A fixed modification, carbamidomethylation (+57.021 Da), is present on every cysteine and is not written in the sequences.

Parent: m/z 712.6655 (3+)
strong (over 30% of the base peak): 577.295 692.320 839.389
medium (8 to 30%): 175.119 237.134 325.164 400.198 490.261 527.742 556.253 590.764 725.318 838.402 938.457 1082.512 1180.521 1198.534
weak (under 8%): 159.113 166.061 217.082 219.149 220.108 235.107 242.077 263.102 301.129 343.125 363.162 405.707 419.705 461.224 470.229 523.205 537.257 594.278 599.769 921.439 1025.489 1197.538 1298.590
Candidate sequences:
  VHYHGMLTDGSVFDSSVER - 99%
Chemical formula: C92H138N26O31S
Precursor error: +0.2 ppm
Explained intensity: 90%
Bond coverage: 15 of 18
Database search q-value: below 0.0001
From protein: Peptidyl-prolyl cis-trans isomerase (fklB, B6ELM8)
Precursor neutral mass: 2134.975 Da
Order not shown by the fragments: V1-H2, S16-E18
Ion assignments: 175.119 is y1, 490.261 is y4, 577.295 is y5, 692.320 is y6, 839.389 is y7, 938.457 is y8, 1025.489 is y9, 1082.512 is y10, 1197.538 is y11, 1298.590 is y12, 237.134 is b2, 400.198 is b3, 537.257 is b4, 594.278 is b5, 725.318 is b6, 363.162 is b6++, 838.402 is b7, 419.705 is b7++, 470.229 is b8++, 527.742 is b9++, 556.253 is b10++, 1198.534 is b11, 599.769 is b11++, 921.439 is b8-H2O, 461.224 is b8-H2O++, 1180.521 is b11-H2O, 590.764 is b11-H2O++, 217.082 is internal TD, 235.107 is internal FD-CO, 263.102 is internal FD, 301.129 is internal HY

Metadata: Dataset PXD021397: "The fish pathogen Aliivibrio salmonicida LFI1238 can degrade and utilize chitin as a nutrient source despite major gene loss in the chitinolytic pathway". Taxon: Aliivibrio salmonicida LFI1238. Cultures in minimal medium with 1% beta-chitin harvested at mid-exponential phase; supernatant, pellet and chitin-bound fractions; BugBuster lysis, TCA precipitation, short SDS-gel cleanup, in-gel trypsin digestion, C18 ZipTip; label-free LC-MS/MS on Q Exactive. Conditions of this sample: strain: LFI1238; medium: minimal medium with 1% beta-chitin as sole carbon source; time: mid-exponential phase. Proteolysis: trypsin. The peptide ions were fragmented by HCD; the mass spectrometer was Q Exactive.